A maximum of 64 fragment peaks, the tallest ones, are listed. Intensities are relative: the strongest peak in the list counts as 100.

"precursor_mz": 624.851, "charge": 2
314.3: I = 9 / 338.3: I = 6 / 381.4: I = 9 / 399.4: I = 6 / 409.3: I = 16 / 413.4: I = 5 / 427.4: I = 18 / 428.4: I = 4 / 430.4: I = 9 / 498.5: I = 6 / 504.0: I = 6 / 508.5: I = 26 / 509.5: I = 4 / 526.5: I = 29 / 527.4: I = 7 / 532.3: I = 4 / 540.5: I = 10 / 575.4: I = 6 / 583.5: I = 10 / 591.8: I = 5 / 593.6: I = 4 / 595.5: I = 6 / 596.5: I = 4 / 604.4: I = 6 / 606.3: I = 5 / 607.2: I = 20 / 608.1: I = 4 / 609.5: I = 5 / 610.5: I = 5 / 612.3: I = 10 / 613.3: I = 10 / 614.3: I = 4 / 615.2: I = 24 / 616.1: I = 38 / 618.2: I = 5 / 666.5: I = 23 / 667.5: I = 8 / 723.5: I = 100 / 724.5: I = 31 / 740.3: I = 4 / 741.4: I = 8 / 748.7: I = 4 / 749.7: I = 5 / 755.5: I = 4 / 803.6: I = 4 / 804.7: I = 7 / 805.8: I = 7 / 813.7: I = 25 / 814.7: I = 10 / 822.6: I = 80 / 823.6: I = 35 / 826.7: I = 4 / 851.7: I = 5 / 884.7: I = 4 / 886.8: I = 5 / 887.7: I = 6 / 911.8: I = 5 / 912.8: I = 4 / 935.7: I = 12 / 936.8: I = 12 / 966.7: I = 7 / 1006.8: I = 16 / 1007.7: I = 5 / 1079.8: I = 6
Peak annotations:
338.3 y_2
609.5 y_5
666.5 y_6
723.5 y_7
822.6 y_8
935.7 y_9
1006.8 y_10
504.0 y_10++
314.3 b_3
427.4 b_4
526.5 b_5
583.5 b_6
911.8 b_10
409.3 b_4-H2O
399.4 a_4
498.5 a_5
508.5 y_4 or b_5-H2O
616.1 prec-H2O++
428.4 b_4 isotope
527.4 b_5 isotope
667.5 y_6 isotope
724.5 y_7 isotope
823.6 y_8 isotope
912.8 b_10 isotope
1007.7 y_10 isotope
Candidates, best first:
1. EIAIVGGTGIYR - almost certain
PTMs: none
Theoretical neutral mass: 1247.6874 Da
Cleavages seen: 7 of 11
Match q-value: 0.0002
Residues the ladder does not order: E1-I2, T8-I10, Y11-R12

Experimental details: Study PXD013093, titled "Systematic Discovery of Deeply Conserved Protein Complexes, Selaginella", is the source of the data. Organism(s): Selaginella moellendorffii. Protein cleavage by trypsin. Instrument | Orbitrap Fusion Lumos. Expect fragment mass errors of up to 0.5 m/z.